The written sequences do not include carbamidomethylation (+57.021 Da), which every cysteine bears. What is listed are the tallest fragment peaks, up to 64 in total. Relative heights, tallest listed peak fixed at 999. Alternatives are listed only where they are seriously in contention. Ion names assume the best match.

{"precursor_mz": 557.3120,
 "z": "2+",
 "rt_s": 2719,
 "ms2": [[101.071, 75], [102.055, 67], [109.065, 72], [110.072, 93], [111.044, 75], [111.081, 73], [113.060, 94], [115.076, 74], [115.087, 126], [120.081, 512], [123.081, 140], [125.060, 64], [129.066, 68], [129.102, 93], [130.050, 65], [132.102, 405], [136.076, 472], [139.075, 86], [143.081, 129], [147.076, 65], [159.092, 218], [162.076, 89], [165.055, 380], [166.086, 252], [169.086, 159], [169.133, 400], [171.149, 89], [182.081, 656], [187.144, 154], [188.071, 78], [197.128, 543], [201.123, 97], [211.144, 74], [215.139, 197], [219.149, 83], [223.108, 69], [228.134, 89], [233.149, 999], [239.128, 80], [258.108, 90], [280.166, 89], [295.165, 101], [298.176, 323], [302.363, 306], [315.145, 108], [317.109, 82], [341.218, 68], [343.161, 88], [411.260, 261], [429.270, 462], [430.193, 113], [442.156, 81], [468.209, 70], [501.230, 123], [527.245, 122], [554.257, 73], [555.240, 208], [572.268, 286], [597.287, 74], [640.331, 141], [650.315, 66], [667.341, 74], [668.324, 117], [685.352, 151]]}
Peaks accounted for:
- y1, 132.102
- y2, 233.149
- y4, 429.270
- b2, 143.081
- b6, 572.268
- b7, 685.352
- y2-H2O, 215.139
- y4-H2O, 411.260
- b5-NH3, 442.156
- b6-H2O, 554.257
- b6-NH3, 555.240
- b7-H2O, 667.341
- b7-NH3, 668.324
- a2, 115.087
- internal-PVT-H2O, 280.166
- internal-PVT, 298.176
- internal-SDN, 317.109
- internal-NLI, 341.218
- internal-DNL, 343.161
- internal-SDNL, 430.193
Top candidate: AASDNLIPVTL, 99%
Modifications: none; Monoisotopic mass: 1112.6077 Da; Precursor mass error: +1.5 ppm; Share of listed intensity explained: 39%; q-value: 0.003; Protein match: Aldehyde dehydrogenase (JBJ86_01755, A0AAN5SZN5); Location: 199-209; Taxon: Legionella pneumophila; Observed mass: 1112.609 Da; Cleavage: one end was not made by the enzyme

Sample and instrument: Species of origin: Legionella pneumophila. The enzyme used for digestion was trypsin. Instrument and fragmentation method: Q Exactive, HCD.